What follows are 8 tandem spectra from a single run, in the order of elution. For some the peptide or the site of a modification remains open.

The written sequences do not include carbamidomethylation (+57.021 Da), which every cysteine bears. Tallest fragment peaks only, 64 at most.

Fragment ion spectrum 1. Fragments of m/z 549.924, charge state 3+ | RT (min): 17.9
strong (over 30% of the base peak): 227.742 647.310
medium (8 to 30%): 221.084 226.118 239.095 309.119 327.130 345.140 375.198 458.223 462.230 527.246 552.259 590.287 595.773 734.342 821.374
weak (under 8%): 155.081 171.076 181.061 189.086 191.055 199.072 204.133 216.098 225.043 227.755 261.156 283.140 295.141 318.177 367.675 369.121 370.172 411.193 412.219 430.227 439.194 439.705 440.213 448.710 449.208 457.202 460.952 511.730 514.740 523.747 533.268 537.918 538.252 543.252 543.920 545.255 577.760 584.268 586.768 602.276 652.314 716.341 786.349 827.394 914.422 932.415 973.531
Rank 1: ESQLSGPQSSGGASGGGGK - 99%
Labelled peaks: {"155.081": "int. GP", "189.086": "a2", "199.072": "b2-18", "204.133": "y2", "216.098": "int. SQ", "226.118": "int. PQ", "261.156": "y3", "283.140": "int. GPQ", "318.177": "y4", "327.130": "b3-18", "345.140": "b3", "367.675": "y10^2", "370.172": "int. SGPQ", "375.198": "y5", "411.193": "y11^2", "430.227": "a4", "440.213": "b4-18", "457.202": "int. PQSSG", "458.223": "b4", "462.230": "y6", "514.740": "y13-18^2", "523.747": "y13^2", "527.246": "b5-18", "533.268": "y7", "543.252": "y14-18^2", "543.920": "prec-18^3", "545.255": "b5", "552.259": "y14^2", "584.268": "b6-18", "586.768": "y15-18^2", "590.287": "y8", "595.773": "y15^2", "602.276": "b6", "647.310": "y9", "652.314": "y16^2", "716.341": "y17^2", "734.342": "y10", "821.374": "y11", "827.394": "b8", "914.422": "b9", "932.415": "y12-17"}

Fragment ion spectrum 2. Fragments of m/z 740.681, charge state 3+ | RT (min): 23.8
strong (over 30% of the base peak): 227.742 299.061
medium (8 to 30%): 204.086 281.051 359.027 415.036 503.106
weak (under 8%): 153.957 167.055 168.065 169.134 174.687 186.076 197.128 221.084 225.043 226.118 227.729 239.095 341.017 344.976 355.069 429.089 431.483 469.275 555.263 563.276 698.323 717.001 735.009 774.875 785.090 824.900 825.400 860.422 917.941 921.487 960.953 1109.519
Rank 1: AGGGGSNATTLSHPGFGTSAGSSNK - 60% or something unlisted - 40%
Labelled peaks: {"555.263": "y12^2", "563.276": "y6", "698.323": "b16-17^2", "717.001": "y24^3", "735.009": "prec-17^3", "824.900": "y17^2", "825.400": "y17^2 isotope", "860.422": "y18^2", "960.953": "y20^2", "1109.519": "y12"}

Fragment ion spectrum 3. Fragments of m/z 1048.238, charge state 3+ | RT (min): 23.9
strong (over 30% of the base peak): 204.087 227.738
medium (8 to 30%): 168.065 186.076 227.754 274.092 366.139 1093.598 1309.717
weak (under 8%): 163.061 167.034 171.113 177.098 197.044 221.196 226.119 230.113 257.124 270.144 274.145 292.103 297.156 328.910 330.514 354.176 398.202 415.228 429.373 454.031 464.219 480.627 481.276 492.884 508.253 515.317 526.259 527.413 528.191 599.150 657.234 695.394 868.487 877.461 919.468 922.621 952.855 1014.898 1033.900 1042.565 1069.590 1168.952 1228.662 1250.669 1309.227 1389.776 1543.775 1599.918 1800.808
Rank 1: TPAQQPGPTKPSPQQPIPAKPQPQQPVATK - 90%
Labelled peaks: {"171.113": "a2", "270.144": "b3", "398.202": "b4", "508.253": "b5-18", "515.317": "y5", "526.259": "b5", "695.394": "y13^2", "868.487": "y8", "877.461": "b17^2", "1042.565": "prec-17^3", "1093.598": "y10", "1250.669": "b24^2", "1309.227": "y25^2", "1309.717": "y25^2 isotope", "1389.776": "y13", "1543.775": "b15", "1599.918": "y15"}

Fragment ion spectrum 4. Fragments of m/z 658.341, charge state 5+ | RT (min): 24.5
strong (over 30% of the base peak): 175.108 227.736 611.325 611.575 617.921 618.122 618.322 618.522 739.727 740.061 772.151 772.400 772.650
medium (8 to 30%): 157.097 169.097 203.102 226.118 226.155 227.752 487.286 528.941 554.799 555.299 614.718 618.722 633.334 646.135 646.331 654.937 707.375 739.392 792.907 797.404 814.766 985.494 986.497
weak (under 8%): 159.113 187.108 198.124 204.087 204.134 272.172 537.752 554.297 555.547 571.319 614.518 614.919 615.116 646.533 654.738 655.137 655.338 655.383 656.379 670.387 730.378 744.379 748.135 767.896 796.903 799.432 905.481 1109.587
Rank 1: TTPAENGVNHTATLAPKPPSQAPHSQPAPGSVK - 60% or something unlisted - 40%
Labelled peaks: {"175.108": "a2", "187.108": "y4-17^2", "203.102": "b2", "487.286": "y5", "528.941": "y16^3", "617.921": "y31^5", "618.122": "y31^5 isotope", "618.322": "y31^5 2nd isotope", "618.522": "y31^5 3rd isotope", "633.334": "b19^3", "654.738": "prec-18^5", "654.937": "prec-17^5", "655.137": "prec-17^5 isotope", "655.338": "prec-17^5 2nd isotope", "744.379": "y15^2", "792.907": "y16^2", "905.481": "y18^2"}
Another precursor seems to contribute: GGSQGEEVGELPR (2+), giving y2 272.172, y5 571.319, y6 670.387, y7 799.432, y9 985.494

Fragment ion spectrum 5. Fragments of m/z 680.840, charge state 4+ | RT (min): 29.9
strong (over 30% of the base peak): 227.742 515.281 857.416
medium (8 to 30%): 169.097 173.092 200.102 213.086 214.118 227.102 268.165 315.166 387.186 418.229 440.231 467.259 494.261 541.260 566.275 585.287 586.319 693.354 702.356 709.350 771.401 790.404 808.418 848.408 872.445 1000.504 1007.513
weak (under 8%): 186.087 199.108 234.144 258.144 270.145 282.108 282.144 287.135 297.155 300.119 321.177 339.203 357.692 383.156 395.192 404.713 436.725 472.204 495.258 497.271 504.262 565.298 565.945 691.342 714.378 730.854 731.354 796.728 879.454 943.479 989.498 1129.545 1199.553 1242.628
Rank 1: AAATPEPAVAQPDSTALEGATGQAPPSSK - 99%
Labelled peaks: {"169.097": "int. PA", "173.092": "int. AT", "186.087": "int. GQ", "199.108": "int. TP", "200.102": "int. AQ", "213.086": "int. PD", "214.118": "b3", "227.102": "int. PE", "234.144": "y2", "258.144": "y5^2", "268.165": "int. PAV", "270.145": "int. ATP", "282.108": "int. PDS-18", "282.144": "int. PPS", "287.135": "int. TGQ", "297.155": "b4-18", "300.119": "int. PDS", "315.166": "b4", "321.177": "y3", "339.203": "int. PAVA", "357.692": "y7^2", "395.192": "int. PEPA", "418.229": "y4", "436.725": "y9^2", "467.259": "int. PAVAQ", "472.204": "int. PDSTA", "494.261": "int. PEPAV", "497.271": "y5-18", "515.281": "y5", "541.260": "b6", "565.298": "int. PEPAVA", "585.287": "int. PDSTAL", "586.319": "y6", "691.342": "b8-18", "709.350": "b8", "714.378": "y7", "771.401": "y8", "790.404": "b9-18", "808.418": "b9", "848.408": "y18-18^2", "857.416": "y18^2", "872.445": "y9", "879.454": "b10", "943.479": "y10", "989.498": "b11-18", "1000.504": "y11", "1007.513": "b11", "1129.545": "y12", "1242.628": "y13"}

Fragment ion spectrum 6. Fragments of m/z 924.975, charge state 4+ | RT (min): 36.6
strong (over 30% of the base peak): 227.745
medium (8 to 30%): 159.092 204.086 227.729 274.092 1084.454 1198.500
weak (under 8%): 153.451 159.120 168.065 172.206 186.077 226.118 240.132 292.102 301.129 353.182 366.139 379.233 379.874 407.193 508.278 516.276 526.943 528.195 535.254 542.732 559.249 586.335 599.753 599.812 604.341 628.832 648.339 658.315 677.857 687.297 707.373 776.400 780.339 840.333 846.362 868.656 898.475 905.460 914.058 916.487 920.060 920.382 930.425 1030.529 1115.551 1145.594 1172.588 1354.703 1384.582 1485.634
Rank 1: QPPPLAPQSPQGGVLGGGSSNQQQQIQLQQLQMEK - 90%
Labelled peaks: {"226.118": "b2", "407.193": "y3", "516.276": "b5-17", "535.254": "y4", "586.335": "b6-18", "604.341": "b6", "648.339": "y5", "776.400": "y6", "898.475": "b9-18", "916.487": "b9", "1115.551": "y20^2", "1145.594": "y9", "1354.703": "b14"}
Another precursor seems to contribute: TSQQNVSNASEGSTWNPFDDDNFSK (3+), giving b5 559.249, b6 658.315, y7 840.333, b9 930.425, y9 1084.454, y10 1198.500, y11 1384.582, y12 1485.634

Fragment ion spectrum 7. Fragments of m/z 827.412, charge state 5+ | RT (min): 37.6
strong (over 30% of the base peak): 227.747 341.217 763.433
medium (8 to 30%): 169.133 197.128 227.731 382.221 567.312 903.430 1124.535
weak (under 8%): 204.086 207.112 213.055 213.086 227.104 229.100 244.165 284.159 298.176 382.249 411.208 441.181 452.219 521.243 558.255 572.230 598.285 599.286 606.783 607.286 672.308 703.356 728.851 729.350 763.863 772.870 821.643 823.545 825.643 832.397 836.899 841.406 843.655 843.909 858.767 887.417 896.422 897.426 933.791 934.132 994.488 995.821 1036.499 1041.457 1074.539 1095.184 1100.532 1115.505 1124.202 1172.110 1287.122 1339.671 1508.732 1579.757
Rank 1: APSHQGPVEPDPMLSFTPVTLQSRPEPSSGDGAPVPEPPK - 90%
Labelled peaks: {"169.133": "int. PV-28", "197.128": "int. PV", "213.086": "int. PD", "227.104": "int. EP", "229.100": "int. PM", "244.165": "y2", "284.159": "y5^2", "298.176": "int. TPV", "341.217": "y3", "382.221": "y7^2", "441.181": "int. PDPM", "452.219": "b9^2", "521.243": "b5", "558.255": "b11^2", "567.312": "y5", "606.783": "b12^2", "672.308": "b13^2", "728.851": "b14^2", "729.350": "b14^2 isotope", "763.433": "y7", "836.899": "b16-18^2", "887.417": "b17-18^2", "896.422": "b17^2", "903.430": "b9", "933.791": "b26^3", "934.132": "b26^3 isotope", "994.488": "b19^2", "1036.499": "b20-17^2", "1100.532": "b32^3", "1115.505": "b11", "1124.202": "b33^3"}

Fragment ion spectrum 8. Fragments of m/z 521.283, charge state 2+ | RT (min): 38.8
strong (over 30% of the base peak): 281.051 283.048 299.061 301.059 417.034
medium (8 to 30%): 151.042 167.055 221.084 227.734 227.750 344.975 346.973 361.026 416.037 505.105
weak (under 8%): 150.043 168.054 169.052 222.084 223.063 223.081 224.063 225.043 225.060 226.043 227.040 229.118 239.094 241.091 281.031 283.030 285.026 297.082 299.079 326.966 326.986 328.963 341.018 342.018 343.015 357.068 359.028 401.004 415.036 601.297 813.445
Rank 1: LDLVSYFGK - 90%
Labelled peaks: {"229.118": "b2", "601.297": "y5", "813.445": "y7"}

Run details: Cleaved with trypsin. The peptide ions were fragmented by HCD.